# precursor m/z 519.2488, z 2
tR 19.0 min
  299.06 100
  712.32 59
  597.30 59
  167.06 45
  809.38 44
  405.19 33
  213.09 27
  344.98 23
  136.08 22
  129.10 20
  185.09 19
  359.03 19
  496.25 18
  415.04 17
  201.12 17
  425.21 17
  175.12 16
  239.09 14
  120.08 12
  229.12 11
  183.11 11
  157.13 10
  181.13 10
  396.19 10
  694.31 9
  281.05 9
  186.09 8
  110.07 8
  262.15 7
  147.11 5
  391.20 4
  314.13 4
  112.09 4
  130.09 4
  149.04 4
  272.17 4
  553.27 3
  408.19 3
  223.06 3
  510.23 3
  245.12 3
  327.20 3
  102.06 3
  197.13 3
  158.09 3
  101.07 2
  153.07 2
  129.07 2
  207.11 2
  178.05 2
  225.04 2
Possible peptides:
1. LDPDTAYSR, probability 99%
Formula: C44H68N12O17 | Calculated mass: 1036.4825 Da | Mass error: +0.5 ppm | Backbone bonds with an ion: 7 of 8 | Protein match: E3 ubiquitin-protein ligase TRIM68 (TRIM68, Q6AZZ1) | Residues: 307-315 | Order not fixed by the main ion series: L1-D2
Ion assignments:
m/z 175.12: y1
m/z 262.15: y2
m/z 425.21: y3
m/z 496.25: y4
m/z 597.30: y5
m/z 712.32: y6
m/z 809.38: y7
m/z 405.19: y7++
m/z 229.12: b2
m/z 158.09: y1-NH3
m/z 245.12: y2-NH3
m/z 408.19: y3-NH3
m/z 694.31: y6-H2O
m/z 396.19: y7-H2O++
m/z 201.12: a2
m/z 510.23: p-H2O++
m/z 185.09: internal-DP-CO
m/z 213.09: internal-DP
m/z 314.13: internal-PDT
m/z 112.09: R-NH3 immonium
m/z 136.08: Y immonium

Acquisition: Species: Homo sapiens. Experimental condition: strain: HepG2; material: cells; genotype: FLAG-tagged Fam20C overexpression; extract: anti-FLAG immunoprecipitation, in-gel digest. The proteins were cleaved with trypsin. Fragment spectra were generated by HCD and measured on Q Exactive.